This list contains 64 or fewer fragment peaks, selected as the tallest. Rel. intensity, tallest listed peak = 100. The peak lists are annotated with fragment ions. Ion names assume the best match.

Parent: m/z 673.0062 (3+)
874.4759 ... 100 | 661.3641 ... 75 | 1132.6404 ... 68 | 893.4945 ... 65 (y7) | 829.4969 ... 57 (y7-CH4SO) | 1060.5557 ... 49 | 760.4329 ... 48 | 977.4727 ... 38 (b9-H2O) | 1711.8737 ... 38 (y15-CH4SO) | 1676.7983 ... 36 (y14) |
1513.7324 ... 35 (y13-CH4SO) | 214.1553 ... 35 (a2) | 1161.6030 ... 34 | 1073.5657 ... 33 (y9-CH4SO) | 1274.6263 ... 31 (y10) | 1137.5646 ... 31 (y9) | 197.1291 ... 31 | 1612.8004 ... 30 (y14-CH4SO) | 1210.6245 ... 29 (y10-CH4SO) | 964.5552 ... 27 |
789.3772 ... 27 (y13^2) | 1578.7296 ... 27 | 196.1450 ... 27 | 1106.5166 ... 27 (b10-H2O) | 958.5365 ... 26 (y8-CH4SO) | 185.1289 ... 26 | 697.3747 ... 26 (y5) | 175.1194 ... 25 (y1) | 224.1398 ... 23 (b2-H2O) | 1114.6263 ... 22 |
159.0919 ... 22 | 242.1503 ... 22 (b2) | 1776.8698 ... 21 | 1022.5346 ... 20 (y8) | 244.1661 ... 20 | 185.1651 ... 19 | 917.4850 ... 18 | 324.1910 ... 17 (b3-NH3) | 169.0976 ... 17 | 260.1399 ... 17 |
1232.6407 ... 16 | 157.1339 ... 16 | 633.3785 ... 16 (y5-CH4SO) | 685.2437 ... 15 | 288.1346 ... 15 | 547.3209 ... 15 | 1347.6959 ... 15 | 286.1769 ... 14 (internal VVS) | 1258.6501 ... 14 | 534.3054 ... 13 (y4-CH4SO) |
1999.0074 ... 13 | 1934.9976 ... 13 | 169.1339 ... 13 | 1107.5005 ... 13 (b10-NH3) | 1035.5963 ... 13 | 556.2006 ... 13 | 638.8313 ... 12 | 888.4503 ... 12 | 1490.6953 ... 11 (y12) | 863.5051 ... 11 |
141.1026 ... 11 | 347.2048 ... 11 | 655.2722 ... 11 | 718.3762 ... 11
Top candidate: QLVVSSEHDEPVVM[Oxidation]YLR [99%]
Mods: oxidation on M14 | Calculated mass: 2015.9986 Da | Mass error: -0.9 ppm | Share of listed intensity explained: 45% | Backbone bonds with an ion: 10 of 16 | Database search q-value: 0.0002 | Protein: DNA-directed RNA polymerase subunit alpha (rpoA, A0ABY3Z5Y0) | Observed mass: 2015.997 Da

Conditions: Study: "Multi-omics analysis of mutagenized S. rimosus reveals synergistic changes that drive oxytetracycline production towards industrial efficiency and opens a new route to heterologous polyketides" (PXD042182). Sampled organism(s): Streptomyces rimosus subsp. rimosus. Multi-omics comparison of wild-type Streptomyces rimosus with a classical-mutagenesis oxytetracycline hyperproducer, and a derivative in which the oxytetracycline cluster was deleted, grown in mannitol minimal medium. Label-free proteomes were taken during the oxytetracycline production phase (24 h) in biological triplicates. The runs here are MaxQuant peak-list partitions that each contain spectra from all samples. Sample conditions: material: cells. Protease used: trypsin. MS used: Q Exactive HF. The software merged each recognised isotope cluster into one peak at charge 1.